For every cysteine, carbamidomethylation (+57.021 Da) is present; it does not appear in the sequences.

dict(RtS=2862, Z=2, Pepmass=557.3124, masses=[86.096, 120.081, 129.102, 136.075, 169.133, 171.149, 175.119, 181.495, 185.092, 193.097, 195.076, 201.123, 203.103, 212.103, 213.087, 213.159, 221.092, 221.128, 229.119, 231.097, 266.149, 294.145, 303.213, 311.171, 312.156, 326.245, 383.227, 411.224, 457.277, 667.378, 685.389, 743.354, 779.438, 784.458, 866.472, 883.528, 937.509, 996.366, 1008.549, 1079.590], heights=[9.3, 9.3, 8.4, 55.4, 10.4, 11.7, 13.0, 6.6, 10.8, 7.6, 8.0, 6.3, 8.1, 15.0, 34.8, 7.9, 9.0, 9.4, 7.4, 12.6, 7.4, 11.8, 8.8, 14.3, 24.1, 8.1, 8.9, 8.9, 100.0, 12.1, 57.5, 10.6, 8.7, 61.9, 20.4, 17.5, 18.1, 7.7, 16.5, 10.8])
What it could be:
1. ETVVEVPNVK (0.90)
PTMs: none | Chemical formula: C49H84N12O17 | Error: +2.2 ppm | Matched intensity: 56% | Bond coverage: 4 of 9 | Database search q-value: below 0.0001 | Neutral mass: 1112.610 Da | Stretches of unproven order: E1-T2, E5-V6, P7-K10
Fragment assignments:
| m/z | ion |
|---|---|
| 457.277 | y4 |
| 784.458 | y7 |
| 685.389 | y6 |
| 213.087 | b2-18 |
| 312.156 | b3-18 |
| 883.528 | y8 |
| 212.103 | int(PN) |
| 311.171 | int(VPN) |
| 231.097 | b2 |
| 667.378 | y6-18 |
| 411.224 | b4-18 |
| 129.102 | y1-18 |
| 203.103 | a2 |
| 229.119 | int(VE) |
| 201.123 | int(TV) |

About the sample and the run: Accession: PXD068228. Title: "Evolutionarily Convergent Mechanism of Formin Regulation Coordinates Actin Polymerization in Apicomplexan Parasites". Organism(s): Toxoplasma gondii ME49. Bead-bound proteins boiled in reducing buffer, partly separated on 12% Bis-Tris gel, Coomassie-stained, excised, reduced, alkylated, trypsin-digested in gel; 2 h C18 nanoLC on Orbitrap Eclipse, data-dependent HCD MS2. Sample details: strain: ME49; extract: in-gel tryptic digest. Digest: trypsin. MS/MS acquired on Orbitrap Eclipse.